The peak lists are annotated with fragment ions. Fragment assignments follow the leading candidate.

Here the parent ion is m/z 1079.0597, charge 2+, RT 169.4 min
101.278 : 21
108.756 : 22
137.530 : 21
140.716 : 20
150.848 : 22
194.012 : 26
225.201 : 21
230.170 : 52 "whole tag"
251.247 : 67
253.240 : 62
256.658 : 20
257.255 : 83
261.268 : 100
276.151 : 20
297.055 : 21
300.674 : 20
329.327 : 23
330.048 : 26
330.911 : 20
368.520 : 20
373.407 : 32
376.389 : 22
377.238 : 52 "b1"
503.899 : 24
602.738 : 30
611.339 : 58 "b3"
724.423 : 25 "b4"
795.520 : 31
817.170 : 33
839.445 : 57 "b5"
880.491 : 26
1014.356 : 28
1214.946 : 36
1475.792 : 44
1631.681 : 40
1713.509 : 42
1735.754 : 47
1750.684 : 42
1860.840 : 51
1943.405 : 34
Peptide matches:
* [TMT6plex]-FAYIDLENNDDLEK[TMT6plex] [good]
Theoretical neutral mass: 2156.1043 Da | Precursor mass error: +0.2 ppm | Backbone bonds with an ion: 4 of 13 | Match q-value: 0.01 | From protein: Nucleolin (MGAL_10B047439, A0A8B6EPX2) | Position in protein: 268-281 | Neutral mass: 2156.105 Da | Order taken from the database: A2-Y3, L6-K14

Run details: The sample was obtained from Mytilus galloprovincialis. Conditions of this sample: run type: fraction series; material: gills; mixed conditions: control, solvent control (acetone) and TDCPP 10 µg/L at 7 and 28 days; extract: high pH reversed-phase peptide fraction; fraction: fraction 3. Proteins were digested with trypsin. Acquired on LTQ Orbitrap Elite.